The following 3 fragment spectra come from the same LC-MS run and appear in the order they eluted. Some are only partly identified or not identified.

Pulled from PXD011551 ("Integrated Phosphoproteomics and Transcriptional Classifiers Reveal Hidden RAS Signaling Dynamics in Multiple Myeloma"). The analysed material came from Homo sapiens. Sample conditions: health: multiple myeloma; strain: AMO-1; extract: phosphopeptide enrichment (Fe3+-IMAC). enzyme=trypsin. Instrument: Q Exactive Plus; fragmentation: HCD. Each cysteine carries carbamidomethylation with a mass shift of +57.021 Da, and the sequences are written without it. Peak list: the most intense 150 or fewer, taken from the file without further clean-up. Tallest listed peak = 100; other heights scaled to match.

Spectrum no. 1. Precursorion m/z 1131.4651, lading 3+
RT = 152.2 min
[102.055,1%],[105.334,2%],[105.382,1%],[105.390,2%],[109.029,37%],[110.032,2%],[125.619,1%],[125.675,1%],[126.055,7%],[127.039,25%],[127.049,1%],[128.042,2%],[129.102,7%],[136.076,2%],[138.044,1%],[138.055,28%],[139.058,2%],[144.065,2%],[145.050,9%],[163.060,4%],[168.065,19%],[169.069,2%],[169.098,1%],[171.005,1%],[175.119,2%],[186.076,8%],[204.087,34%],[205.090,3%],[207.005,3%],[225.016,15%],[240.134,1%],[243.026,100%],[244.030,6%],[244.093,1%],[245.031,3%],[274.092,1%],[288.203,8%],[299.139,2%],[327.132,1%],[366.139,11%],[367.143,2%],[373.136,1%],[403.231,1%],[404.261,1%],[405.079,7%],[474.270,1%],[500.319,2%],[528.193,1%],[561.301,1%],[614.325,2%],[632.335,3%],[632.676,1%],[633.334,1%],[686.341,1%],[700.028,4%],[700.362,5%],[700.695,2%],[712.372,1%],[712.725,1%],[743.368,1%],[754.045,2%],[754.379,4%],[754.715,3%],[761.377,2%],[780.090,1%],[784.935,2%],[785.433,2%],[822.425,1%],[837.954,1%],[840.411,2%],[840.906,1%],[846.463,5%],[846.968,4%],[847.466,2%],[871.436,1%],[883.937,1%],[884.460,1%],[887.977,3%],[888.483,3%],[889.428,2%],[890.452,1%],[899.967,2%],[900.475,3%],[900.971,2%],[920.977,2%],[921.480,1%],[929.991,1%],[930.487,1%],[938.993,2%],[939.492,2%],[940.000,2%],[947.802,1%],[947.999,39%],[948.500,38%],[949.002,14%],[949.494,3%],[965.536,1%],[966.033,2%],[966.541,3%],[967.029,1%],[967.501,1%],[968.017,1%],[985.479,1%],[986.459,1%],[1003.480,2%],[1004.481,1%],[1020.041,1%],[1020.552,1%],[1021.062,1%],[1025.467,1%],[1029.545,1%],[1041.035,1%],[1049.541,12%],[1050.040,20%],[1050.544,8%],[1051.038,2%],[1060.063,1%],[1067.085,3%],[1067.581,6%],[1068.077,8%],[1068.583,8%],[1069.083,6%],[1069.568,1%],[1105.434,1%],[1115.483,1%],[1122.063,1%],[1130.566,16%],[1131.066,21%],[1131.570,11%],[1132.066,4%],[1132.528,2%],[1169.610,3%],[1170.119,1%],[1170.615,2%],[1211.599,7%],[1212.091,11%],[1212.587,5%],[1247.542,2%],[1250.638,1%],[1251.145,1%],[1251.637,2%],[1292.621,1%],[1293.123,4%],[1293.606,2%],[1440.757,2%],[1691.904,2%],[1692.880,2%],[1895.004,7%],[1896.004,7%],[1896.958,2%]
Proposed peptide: TAMST[Phospho]PHVAEPAENEQDEQDENGAEASADLR, weak / TAMS[Phospho]TPHVAEPAENEQDEQDENGAEASADLR, very weak / T[Phospho]AMSTPHVAEPAENEQDEQDENGAEASADLR, very weak
The site of the modification is ambiguous.
Source protein: Moesin (MSN, P26038) | Organism: Homo sapiens
Interpreted peaks (top candidate):
| m/z | ion |
|---|---|
| 102.055 | immonium E |
| 175.119 | y1 |
| 288.203 | y2 |
| 403.231 | y3 |
| 474.270 | y4 |
| 561.301 | y5 |
| 614.325 | y6-H2O |
| 632.335 | y6 |
| 633.334 | y6 isotope |
| 743.368 | y7-H2O |
| 761.377 | y7 |
| 889.428 | y9 |
| 986.459 | y10-NH3 |
| 1003.480 | y10 |
| 1004.481 | y10 isotope |
| 1105.434 | b10 |
| 1247.542 | y12 |

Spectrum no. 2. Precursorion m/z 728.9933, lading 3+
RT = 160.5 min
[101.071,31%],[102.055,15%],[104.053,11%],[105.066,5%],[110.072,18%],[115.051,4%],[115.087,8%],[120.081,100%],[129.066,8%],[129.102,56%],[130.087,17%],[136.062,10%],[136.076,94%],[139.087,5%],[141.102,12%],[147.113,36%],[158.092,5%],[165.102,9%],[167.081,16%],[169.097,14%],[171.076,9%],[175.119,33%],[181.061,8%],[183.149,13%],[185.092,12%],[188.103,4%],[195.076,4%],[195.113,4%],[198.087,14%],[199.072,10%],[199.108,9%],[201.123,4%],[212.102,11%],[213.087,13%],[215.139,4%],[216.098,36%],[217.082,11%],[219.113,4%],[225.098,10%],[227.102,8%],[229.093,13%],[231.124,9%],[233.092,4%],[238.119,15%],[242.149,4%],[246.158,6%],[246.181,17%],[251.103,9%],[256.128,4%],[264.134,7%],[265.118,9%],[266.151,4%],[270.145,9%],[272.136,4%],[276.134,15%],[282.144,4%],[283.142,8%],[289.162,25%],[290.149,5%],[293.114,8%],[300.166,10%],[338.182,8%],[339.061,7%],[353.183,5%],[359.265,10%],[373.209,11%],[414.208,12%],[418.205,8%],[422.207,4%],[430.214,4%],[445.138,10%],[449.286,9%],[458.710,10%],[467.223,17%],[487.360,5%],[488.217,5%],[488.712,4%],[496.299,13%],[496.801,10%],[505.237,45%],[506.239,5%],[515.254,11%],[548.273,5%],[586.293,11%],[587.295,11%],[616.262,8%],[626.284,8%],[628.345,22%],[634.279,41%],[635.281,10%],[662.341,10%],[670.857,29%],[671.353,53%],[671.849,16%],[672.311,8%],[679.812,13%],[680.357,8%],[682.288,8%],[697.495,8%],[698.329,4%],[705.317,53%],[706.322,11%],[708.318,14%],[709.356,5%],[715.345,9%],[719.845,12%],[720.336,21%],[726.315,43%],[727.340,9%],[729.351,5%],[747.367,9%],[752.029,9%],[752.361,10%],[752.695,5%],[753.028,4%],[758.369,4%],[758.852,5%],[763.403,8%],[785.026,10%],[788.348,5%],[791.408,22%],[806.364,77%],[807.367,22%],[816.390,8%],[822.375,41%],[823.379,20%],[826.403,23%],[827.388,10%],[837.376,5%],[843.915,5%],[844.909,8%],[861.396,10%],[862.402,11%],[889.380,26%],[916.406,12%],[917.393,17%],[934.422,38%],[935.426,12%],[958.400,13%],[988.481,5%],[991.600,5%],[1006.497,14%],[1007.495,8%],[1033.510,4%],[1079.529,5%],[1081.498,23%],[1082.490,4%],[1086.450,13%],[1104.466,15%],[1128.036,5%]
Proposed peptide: RSTS[Phospho]TLYSQFQTAESENR, weak / RS[Phospho]TSTLYSQFQTAESENR, very weak / RST[Phospho]STLYSQFQTAESENR, very weak / RSTST[Phospho]LYSQFQTAESENR, very weak
The site of the modification is ambiguous.
Source protein: Myotubularin-related protein 5 (SBF1, O95248) | Organism: Homo sapiens
Interpreted peaks (top candidate):
| m/z | ion |
|---|---|
| 101.071 | immonium Q |
| 102.055 | immonium E |
| 120.081 | immonium F |
| 136.076 | immonium Y |
| 158.092 | y1-NH3 |
| 175.119 | y1 |
| 188.103 | SQ-CO internal |
| 198.087 | SQ-H2O internal |
| 199.072 | ES-H2O internal |
| 215.139 | TL internal |
| 216.098 | SQ internal |
| 217.082 | ES internal |
| 233.092 | YS-H2O internal |
| 251.103 | YS internal |
| 272.136 | y2-NH3 |
| 276.134 | QF internal |
| 289.162 | y2 |
| 414.208 | b4-H3PO4 |
| 418.205 | y3 |
| 458.710 | y8-H2O++ |
| 488.712 | b8++ |
| 505.237 | y4 |
| 506.239 | y4 isotope |
| 515.254 | b5-H3PO4 |
| 616.262 | y5-H2O |
| 628.345 | b6-H3PO4 |
| 634.279 | y5 |
| 635.281 | y5 isotope |
| 705.317 | y6 |
| 706.322 | y6 isotope |
| 726.315 | b6 |
| 788.348 | y7-H2O |
| 791.408 | b7-H3PO4 |
| 806.364 | y7 |
| 807.367 | y7 isotope |
| 889.380 | b7 |
| 916.406 | y8-H2O |
| 917.393 | y8-NH3 |
| 934.422 | y8 |
| 935.426 | y8 isotope |
| 958.400 | b8-H2O |
| 1006.497 | b9-H3PO4 |
| 1007.495 | b9-H3PO4 isotope |
| 1081.498 | y9 |
| 1104.466 | b9 |

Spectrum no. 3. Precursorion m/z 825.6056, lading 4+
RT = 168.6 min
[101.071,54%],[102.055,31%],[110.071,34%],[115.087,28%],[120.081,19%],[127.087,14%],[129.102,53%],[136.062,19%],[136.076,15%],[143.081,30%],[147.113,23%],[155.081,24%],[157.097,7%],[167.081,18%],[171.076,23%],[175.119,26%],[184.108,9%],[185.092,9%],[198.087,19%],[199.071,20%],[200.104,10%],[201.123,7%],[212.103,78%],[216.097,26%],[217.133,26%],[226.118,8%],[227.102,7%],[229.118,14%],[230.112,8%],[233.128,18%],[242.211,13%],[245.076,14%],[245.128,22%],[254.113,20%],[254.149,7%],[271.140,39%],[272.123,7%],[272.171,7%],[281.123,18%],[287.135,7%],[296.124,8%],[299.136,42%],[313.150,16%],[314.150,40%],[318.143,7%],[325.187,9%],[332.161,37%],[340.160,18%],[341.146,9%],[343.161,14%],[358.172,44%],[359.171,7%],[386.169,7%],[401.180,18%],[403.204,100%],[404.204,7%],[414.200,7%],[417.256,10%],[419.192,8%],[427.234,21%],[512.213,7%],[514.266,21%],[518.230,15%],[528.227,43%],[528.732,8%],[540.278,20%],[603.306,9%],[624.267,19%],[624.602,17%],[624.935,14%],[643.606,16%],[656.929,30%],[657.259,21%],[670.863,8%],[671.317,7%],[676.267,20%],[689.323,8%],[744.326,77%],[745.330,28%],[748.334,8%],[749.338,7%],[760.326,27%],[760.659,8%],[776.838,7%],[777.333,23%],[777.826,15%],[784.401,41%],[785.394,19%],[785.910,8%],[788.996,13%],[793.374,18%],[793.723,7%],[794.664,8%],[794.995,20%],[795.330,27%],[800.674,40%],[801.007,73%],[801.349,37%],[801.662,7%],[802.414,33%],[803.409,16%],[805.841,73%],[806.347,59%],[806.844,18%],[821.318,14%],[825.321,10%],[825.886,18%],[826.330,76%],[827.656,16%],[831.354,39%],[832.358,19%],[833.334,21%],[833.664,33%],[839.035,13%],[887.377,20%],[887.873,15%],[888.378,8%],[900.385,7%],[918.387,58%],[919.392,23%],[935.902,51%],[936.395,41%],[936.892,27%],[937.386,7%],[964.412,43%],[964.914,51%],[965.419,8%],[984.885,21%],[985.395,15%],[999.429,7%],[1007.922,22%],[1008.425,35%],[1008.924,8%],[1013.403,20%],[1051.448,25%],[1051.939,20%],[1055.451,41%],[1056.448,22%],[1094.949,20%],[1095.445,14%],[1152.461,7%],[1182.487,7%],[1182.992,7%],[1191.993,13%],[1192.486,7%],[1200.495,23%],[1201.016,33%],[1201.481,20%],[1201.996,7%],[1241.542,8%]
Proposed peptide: AAQSPFSIPNSSSGPYGS[Phospho]QDSVHSSPEDGGGGR, strong
Modified residues: phosphorylation on S18 | Source protein: E3 ubiquitin-protein ligase ZNRF2 (ZNRF2, Q8NHG8) | Organism: Homo sapiens
Interpreted peaks:
| m/z | ion |
|---|---|
| 101.071 | immonium Q |
| 102.055 | immonium E |
| 110.071 | immonium H |
| 115.087 | a2 |
| 120.081 | immonium F |
| 127.087 | GP-CO internal |
| 136.076 | immonium Y |
| 143.081 | b2 |
| 155.081 | GP internal |
| 157.097 | SP-CO internal |
| 167.081 | SP-H2O internal |
| 175.119 | y1 |
| 184.108 | PN-CO internal |
| 185.092 | SP internal |
| 198.087 | QS-H2O internal |
| 200.104 | AQ internal |
| 201.123 | SI internal |
| 212.103 | PN internal |
| 216.097 | QS internal |
| 217.133 | PF-CO internal |
| 227.102 | PE internal |
| 245.076 | ED internal |
| 245.128 | PF internal |
| 254.113 | b3-NH3 |
| 271.140 | b3 |
| 272.123 | SSP internal |
| 281.123 | PNS-H2O internal |
| 287.135 | AQS internal |
| 299.136 | PNS internal |
| 313.150 | QSP internal |
| 314.150 | SPF-H2O internal |
| 318.143 | GPY internal |
| 325.187 | IPN internal |
| 332.161 | SPF internal |
| 340.160 | b4-H2O |
| 341.146 | b4-NH3 |
| 358.172 | b4 |
| 386.169 | PNSS internal |
| 403.204 | y5 |
| 404.204 | y5 isotope |
| 419.192 | SPFS internal |
| 518.230 | y6 |
| 528.227 | y11++ |
| 528.732 | y11++ isotope |
| 656.929 | y19+++ |
| 657.259 | y19+++ isotope |
| 671.317 | b7-H2O |
| 689.323 | b7 |
| 744.326 | y8 |
| 745.330 | y8 isotope |
| 777.333 | y16-H3PO4++ |
| 784.401 | b8-H2O |
| 802.414 | b8 |
| 805.841 | y17-H3PO4++ |
| 806.347 | y17-H3PO4++ isotope |
| 806.844 | y17-H3PO4++ 2nd isotope |
| 831.354 | y9 |
| 832.358 | y9 isotope |
| 833.334 | y25+++ |
| 833.664 | y25+++ isotope |
| 887.377 | y18-H3PO4++ |
| 887.873 | y18-H3PO4++ isotope |
| 888.378 | y18-H3PO4++ 2nd isotope |
| 900.385 | y10-H2O |
| 918.387 | y10 |
| 919.392 | y10 isotope |
| 935.902 | y19-H3PO4++ |
| 964.412 | y20-H3PO4++ |
| 964.914 | y20-H3PO4++ isotope |
| 965.419 | y20-H3PO4++ 2nd isotope |
| 984.885 | y19++ |
| 985.395 | y19++ isotope |
| 1007.922 | y21-H3PO4++ |
| 1008.425 | y21-H3PO4++ isotope |
| 1008.924 | y21-H3PO4++ 2nd isotope |
| 1013.403 | y20++ |
| 1051.448 | y22-H3PO4++ |
| 1055.451 | y11 |
| 1056.448 | y11 isotope |
| 1094.949 | y23-H3PO4++ |
| 1095.445 | y23-H3PO4++ isotope |
| 1182.487 | b23-H2O++ |
| 1182.992 | b23-H2O++ isotope |
| 1200.495 | y25-H3PO4++ |
| 1241.542 | y13 |